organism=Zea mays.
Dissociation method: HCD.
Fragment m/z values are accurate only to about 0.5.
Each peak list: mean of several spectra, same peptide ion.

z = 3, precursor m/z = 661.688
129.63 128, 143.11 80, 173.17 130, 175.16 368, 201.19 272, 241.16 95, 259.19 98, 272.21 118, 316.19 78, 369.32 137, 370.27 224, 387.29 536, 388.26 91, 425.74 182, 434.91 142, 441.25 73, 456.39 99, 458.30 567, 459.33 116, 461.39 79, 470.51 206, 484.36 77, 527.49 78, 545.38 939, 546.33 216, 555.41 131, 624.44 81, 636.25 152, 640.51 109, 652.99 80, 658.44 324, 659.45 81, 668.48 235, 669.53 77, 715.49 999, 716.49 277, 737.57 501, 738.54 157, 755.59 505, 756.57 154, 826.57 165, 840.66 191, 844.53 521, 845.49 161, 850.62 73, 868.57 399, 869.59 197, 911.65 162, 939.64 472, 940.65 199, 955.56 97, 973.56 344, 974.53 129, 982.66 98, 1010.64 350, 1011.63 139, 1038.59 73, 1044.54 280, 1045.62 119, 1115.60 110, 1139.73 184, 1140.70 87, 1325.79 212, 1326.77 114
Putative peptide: VRDLALSLAAEEGLSAPDR (0.99)
Molecular formula: C84H143N25O30; Bond coverage: 14 of 18
Ions assigned: 175.16: y(1) | 272.21: y(2)-18 | 369.32: y(3)-18 | 370.27: y(3)-17 | 387.29: y(3) | 388.26: y(3)+i | 434.91: b(8)^2 | 441.25: y(4)-17 | 456.39: a(4) | 458.30: y(4) | 459.33: y(4)+i | 461.39: b(9)-18^2 | 470.51: b(9)^2 | 484.36: b(4) | 545.38: y(5) | 546.33: y(5)+i | 555.41: b(5) | 640.51: a(6) or y(6)-18 | 658.44: y(6) | 659.45: y(6)+i | 668.48: b(6) | 669.53: b(6)+i | 715.49: y(7) | 716.49: y(7)+i | 737.57: b(7)-18 | 755.59: b(7) | 756.57: b(7)+i | 826.57: y(8)-18 | 844.53: y(8) | 845.49: y(8)+i | 850.62: b(8)-18 | 868.57: b(8) | 869.59: b(8)+i | 939.64: b(9) | 940.65: b(9)+i | 955.56: y(9)-18 | 973.56: y(9) | 974.53: y(9)+i | 1010.64: b(10) | 1011.63: b(10)+i | 1044.54: y(10) | 1045.62: y(10)+i | 1115.60: y(11) | 1139.73: b(11) | 1140.70: b(11)+i | 1325.79: b(13) | 1326.77: b(13)+i